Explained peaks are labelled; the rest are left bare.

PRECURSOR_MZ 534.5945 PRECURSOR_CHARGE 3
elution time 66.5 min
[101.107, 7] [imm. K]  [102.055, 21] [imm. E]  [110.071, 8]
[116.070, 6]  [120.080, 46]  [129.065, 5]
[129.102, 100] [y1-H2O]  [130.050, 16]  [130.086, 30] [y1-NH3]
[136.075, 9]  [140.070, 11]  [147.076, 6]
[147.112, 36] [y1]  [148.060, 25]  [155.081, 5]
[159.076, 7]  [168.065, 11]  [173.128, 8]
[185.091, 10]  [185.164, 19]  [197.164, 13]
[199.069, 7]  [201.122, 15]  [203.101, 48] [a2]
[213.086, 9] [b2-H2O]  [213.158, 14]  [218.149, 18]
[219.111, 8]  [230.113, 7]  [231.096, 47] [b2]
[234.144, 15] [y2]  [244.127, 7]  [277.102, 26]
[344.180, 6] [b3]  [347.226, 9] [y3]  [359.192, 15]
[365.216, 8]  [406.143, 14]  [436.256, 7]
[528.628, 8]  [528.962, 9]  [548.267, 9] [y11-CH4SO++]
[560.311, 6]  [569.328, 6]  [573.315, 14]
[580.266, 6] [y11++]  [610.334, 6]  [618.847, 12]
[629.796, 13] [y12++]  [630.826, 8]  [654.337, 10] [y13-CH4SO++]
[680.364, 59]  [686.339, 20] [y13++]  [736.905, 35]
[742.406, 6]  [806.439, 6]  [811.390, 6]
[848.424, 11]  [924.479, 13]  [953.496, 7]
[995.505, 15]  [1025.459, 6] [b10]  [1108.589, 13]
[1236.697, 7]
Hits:
1. TELVAAM(ox)AEATELSK and a sodium ion in place of a proton (+21.982 Da), position not fixed by the fragments	90%
Protein: HU family DNA-binding protein (GXM18_22690, A0ABX6JHC0); Protein positions: 4-18; Neutral mass: 1600.762 Da

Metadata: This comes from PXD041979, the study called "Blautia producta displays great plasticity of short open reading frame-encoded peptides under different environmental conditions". The sample under study is from Blautia producta ATCC 27340 = DSM 2950. Cells were lysed by freeze-thaw in guanidine buffer. Large proteins were depleted by ACN precipitation with NaCl/TFA (acidic) or TEAB (basic). Samples were trypsin-digested for bottom-up C18 nanoLC-MS/MS (Q Exactive Plus, DDA HCD) or run intact by top-down C4 LC-FAIMS-MS/MS (Orbitrap Fusion Lumos). Experimental condition: strain: DSM 2950; genome: CP039126; material: cells; time: exponential phase; medium: YCFA; extract: low-molecular-weight fraction, basic depletion (ACN/TEAB). Digestion protease: trypsin. The peptide ions were fragmented by HCD.